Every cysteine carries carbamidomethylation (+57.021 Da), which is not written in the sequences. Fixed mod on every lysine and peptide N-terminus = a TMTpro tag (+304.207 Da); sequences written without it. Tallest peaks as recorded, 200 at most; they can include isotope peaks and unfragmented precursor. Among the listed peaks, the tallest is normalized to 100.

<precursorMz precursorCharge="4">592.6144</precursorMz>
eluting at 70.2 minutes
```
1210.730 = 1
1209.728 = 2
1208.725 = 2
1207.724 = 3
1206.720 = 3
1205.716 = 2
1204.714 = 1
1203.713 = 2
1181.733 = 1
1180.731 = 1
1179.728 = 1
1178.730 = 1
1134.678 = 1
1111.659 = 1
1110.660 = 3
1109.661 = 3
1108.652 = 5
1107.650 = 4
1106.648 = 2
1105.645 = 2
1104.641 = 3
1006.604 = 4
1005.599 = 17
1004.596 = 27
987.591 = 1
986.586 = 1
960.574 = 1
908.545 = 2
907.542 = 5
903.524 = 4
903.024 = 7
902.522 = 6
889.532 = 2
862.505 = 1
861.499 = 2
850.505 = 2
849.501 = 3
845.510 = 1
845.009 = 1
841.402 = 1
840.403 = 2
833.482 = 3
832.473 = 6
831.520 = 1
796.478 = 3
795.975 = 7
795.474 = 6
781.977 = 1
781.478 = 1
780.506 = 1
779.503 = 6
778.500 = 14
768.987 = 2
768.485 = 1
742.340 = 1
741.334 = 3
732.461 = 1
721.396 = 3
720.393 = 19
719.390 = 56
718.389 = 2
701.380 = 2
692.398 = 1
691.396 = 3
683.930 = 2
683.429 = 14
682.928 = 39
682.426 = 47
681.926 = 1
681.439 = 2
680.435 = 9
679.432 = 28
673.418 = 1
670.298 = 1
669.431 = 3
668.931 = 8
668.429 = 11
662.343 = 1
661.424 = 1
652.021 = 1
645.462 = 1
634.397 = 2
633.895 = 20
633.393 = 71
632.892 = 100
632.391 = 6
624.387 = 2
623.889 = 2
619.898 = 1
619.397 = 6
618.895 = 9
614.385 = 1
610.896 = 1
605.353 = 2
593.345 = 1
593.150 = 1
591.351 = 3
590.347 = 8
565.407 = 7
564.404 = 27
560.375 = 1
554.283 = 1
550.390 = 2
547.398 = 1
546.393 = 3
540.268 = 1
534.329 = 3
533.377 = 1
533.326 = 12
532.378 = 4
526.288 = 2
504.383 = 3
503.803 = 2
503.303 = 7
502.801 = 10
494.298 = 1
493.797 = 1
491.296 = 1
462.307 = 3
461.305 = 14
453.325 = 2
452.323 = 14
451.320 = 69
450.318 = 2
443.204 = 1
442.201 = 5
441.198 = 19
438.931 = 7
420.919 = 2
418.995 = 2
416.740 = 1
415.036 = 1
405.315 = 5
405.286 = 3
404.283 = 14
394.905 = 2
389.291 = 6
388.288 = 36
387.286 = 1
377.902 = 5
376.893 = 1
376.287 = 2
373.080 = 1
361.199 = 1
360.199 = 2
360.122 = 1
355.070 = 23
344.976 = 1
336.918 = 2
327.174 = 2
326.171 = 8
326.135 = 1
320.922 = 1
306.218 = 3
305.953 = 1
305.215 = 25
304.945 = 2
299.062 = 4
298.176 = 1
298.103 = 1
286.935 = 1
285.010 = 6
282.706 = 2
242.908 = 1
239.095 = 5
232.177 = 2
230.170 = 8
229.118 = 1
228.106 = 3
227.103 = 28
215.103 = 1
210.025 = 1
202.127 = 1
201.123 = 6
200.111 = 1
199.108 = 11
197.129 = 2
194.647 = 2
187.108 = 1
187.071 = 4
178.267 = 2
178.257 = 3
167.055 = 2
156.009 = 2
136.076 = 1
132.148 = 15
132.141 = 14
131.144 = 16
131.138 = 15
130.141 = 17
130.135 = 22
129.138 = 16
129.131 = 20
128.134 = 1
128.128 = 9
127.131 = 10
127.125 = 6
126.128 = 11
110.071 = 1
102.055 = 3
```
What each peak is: 451.32 = y1 +K | 564.40 = y2 +I | 282.71 = y2++ | 679.43 = y3 +D | 778.50 = y4 +V | 907.54 = y5 +E | 1004.60 = y6 +P | 502.80 = y6++ | 768.49 = y8++ +KV | 404.28 = b1 +V | 533.33 = b2 +E | 590.35 = b3 +G | 719.39 = b4 +E | 832.47 = b5 +I | 632.89 = b6++ +K | 682.43 = b7++ +V | 795.47 = b9++ +PE | 845.01 = b10++ +V | 902.52 = b11++ +D | 546.39 = y2-H2O | 661.42 = y3-H2O | 889.53 = y5-H2O | 986.59 = y6-H2O | 493.80 = y6-H2O++ | 701.38 = b4-H2O | 623.89 = b6-H2O++ | 673.42 = b7-H2O++ | 376.29 = a1 | 691.40 = a4 | 187.07 = internal EG | 187.11 = internal VD-CO | 197.13 = internal VP | 199.11 = internal PE-CO | 201.12 = internal EV-CO | 215.10 = internal VD | 227.10 = internal PE | 229.12 = internal EV | 326.17 = internal VPE | 441.20 = internal PEVD | 504.38 = internal KV-CO | 532.38 = internal KV | 554.28 = internal PEVDI | 645.46 = internal IKV | 732.46 = internal GEIK | 102.06 = imm. E | 305.22 = intact tag | 126.13 = reporter | 127.13 = reporter | 127.13 = reporter | 128.13 = reporter | 128.13 = reporter | 129.13 = reporter | 129.14 = reporter | 130.14 = reporter | 130.14 = reporter | 131.14 = reporter | 131.14 = reporter | 132.14 = reporter | 132.15 = reporter | 200.11 = internal PE-CO iso1 | 202.13 = internal EV-CO iso1 | 228.11 = internal PE iso1 | 306.22 = intact tag iso1 | 327.17 = internal VPE iso1 | 405.29 = b1 iso1 | 442.20 = internal PEVD iso1 | 443.20 = internal PEVD iso2 | 452.32 = y1 iso1 | 453.33 = y1 iso2 | 494.30 = y6-H2O++ iso1 | 503.30 = y6++ iso1 | 503.80 = y6++ iso2 | 533.38 = internal KV iso1 | 534.33 = b2 iso1 | 547.40 = y2-H2O iso1 | 565.41 = y2 iso1 | 591.35 = b3 iso1 | 624.39 = b6-H2O++ iso1 | 633.39 = b6++ iso1 | 633.90 = b6++ iso2 | 634.40 = b6++ iso3 | 680.44 = y3 iso1 | 681.44 = y3 iso2 | 682.93 = b7++ iso1 | 683.43 = b7++ iso2 | 683.93 = b7++ iso3 | 692.40 = a4 iso1 | 720.39 = b4 iso1 | 721.40 = b4 iso2 | 768.99 = y8++ iso1 | 779.50 = y4 iso1 | 780.51 = y4 iso2 | 795.98 = b9++ iso1 | 796.48 = b9++ iso2 | 833.48 = b5 iso1 | 845.51 = b10++ iso1 | 903.02 = b11++ iso1 | 903.52 = b11++ iso2 | 908.55 = y5 iso1 | 987.59 = y6-H2O iso1 | 1005.60 = y6 iso1 | 1006.60 = y6 iso2
Potential peptides:
1) VEGEIKVPEVDIK (prob. 0.99)
PTMs: only the fixed ones | Matched intensity: 78% | Backbone bonds with an ion: 12 of 12 | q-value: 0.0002 | Protein's organism: Mus musculus

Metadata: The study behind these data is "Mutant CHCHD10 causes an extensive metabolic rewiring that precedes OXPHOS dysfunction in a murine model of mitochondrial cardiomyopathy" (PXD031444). Source species: Mus musculus. Experimental condition: material: heart. The proteins underwent trypsin digestion. Tandem mass spectra were obtained on Orbitrap Fusion Lumos by means of HCD fragmentation.